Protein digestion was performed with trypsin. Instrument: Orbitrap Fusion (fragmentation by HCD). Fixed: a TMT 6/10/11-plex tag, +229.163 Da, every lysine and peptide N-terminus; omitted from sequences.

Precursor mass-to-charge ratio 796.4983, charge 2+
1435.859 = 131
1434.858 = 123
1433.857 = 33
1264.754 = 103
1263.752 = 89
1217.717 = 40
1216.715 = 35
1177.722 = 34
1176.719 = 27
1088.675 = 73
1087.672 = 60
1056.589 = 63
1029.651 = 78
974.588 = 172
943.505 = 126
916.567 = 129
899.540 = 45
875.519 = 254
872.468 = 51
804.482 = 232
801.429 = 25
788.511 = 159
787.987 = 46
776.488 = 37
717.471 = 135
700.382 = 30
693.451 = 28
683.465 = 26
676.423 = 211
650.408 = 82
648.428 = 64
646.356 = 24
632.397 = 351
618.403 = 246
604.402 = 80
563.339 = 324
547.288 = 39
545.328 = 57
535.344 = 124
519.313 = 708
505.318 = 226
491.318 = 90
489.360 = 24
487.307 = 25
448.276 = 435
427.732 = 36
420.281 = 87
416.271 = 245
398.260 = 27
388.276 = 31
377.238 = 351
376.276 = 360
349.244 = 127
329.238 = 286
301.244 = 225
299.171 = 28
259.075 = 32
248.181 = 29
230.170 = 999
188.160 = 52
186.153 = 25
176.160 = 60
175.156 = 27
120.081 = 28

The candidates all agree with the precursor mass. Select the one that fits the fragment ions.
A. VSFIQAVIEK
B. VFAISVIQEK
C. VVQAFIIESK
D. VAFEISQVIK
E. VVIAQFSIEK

Choice A (VSFIQAVIEK). Match counts for b and y ions: 18 for A, 6 for B, 4 for C, 5 for D and 8 for E.

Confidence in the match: confident
Labelled peaks: [(376.276, "y_1"), (505.318, "y_2"), (618.403, "y_3"), (717.471, "y_4"), (788.511, "y_5"), (916.567, "y_6"), (1029.651, "y_7"), (1176.719, "y_8"), (1263.752, "y_9"), (329.238, "b_1"), (416.271, "b_2"), (563.339, "b_3"), (676.423, "b_4"), (804.482, "b_5"), (875.519, "b_6"), (974.588, "b_7"), (1087.672, "b_8"), (1216.715, "b_9"), (487.307, "y_2-H2O"), (899.540, "y_6-NH3"), (398.260, "b_2-H2O"), (545.328, "b_3-H2O"), (301.244, "a_1"), (388.276, "a_2"), (535.344, "a_3"), (648.428, "a_4"), (776.488, "a_5"), (787.987, "prec-NH3++"), (299.171, "internal QAV"), (120.081, "immonium F"), (230.170, "cleaved tag"), (1088.675, "b_8 13C"), (1177.722, "y_8 13C"), (1217.717, "b_9 13C"), (1264.754, "y_9 13C")]